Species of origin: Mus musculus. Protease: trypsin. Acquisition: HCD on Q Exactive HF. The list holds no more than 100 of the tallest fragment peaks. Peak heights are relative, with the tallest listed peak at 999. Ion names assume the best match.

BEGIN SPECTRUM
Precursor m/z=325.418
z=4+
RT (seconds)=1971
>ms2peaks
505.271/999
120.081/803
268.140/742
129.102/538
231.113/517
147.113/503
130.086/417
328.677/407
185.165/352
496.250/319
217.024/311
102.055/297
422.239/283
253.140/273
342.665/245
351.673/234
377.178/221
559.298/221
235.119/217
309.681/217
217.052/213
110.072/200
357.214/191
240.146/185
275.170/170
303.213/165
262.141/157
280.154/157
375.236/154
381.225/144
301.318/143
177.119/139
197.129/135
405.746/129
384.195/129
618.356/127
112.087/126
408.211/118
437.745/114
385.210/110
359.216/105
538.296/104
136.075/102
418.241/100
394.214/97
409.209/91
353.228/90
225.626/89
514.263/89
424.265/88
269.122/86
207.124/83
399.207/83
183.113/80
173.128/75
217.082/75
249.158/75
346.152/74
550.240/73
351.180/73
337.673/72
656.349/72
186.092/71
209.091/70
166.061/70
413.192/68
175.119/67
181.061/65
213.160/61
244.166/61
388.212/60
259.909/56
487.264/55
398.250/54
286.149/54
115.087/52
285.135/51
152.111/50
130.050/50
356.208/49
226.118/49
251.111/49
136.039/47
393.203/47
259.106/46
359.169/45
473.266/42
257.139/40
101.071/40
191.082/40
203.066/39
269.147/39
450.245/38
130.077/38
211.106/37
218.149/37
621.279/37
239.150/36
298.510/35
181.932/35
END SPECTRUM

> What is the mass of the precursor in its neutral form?
1297.643 Da, from (m/z − 1.00728) × 4.

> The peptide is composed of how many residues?
The peptide has 11 residues.

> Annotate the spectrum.
a1 (102.055); Imm-H (110.072); Imm-R-NH3 (112.087); Imm-F (120.081); y1-H2O (129.102); y1-NH3 (130.086); y1 (147.113); y2 (218.149); b2-H2O (268.140); b2-NH3 (269.122); y3 (275.170); y5++ (280.154); b2 (286.149); y6++ (328.677); b3-H2O (381.225); y7-H2O++ (384.195); y7++ (393.203); internal HFGA (413.192); y4 (422.239); b4-H2O (496.250); b4 (514.263); y5 (559.298); y6 (656.349)

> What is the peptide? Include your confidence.
ERLDEPHFGAK (0.99)

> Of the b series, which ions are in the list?
b2 and b4.

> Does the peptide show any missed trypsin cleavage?
1, namely after R2.

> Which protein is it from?
Protein phosphatase 1L (Ppm1l, Q8BHN0), residues 319 to 329.

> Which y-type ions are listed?
y1, y2, y3, y4, y5, y6 and y7.